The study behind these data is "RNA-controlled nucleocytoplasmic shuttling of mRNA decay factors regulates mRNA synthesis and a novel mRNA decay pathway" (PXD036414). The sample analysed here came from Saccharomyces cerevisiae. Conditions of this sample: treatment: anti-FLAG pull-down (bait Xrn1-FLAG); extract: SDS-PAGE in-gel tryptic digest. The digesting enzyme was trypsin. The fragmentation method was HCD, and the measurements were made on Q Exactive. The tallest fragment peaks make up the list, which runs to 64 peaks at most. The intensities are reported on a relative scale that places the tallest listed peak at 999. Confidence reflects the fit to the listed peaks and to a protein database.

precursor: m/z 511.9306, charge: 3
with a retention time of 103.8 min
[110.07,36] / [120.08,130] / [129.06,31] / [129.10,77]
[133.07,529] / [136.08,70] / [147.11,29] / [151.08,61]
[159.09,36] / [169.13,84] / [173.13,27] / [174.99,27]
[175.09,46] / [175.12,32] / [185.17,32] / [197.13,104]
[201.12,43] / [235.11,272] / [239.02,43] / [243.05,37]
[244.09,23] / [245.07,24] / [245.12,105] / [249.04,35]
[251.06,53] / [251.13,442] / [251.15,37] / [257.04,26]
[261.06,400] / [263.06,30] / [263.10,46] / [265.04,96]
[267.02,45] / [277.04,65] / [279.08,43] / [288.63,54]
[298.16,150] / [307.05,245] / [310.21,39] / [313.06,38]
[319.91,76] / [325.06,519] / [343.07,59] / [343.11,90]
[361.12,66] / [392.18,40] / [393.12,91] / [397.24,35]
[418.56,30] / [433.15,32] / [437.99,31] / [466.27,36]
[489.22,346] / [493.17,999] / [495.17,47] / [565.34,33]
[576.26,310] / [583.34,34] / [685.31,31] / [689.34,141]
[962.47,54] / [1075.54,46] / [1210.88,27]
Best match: DFPVISSVLSPC[+57.0215]GR, 99%
Modified residues: carbamidomethylation on C12
Elemental formula: C67H108N18O21S
Monoisotopic mass: 1532.7657 Da
Mass error: +2.8 ppm
Matched intensity: 24%
Bond coverage: 7 of 13
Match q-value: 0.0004
Taxon: Saccharomyces cerevisiae
Order taken from the database: D1-F2, P3-I5, S6-V8, C12-G13
Fragment annotation:
ion	m/z
imm F	120.08
y1	175.12
a2	235.11
y4 2+	245.12
b2	263.10
y5 2+	288.63
internal PVI	310.21
y3	392.18
internal PVIS	397.24
y4	489.22
y5	576.26
internal PVISSV	583.34
y6	689.34
y9	962.47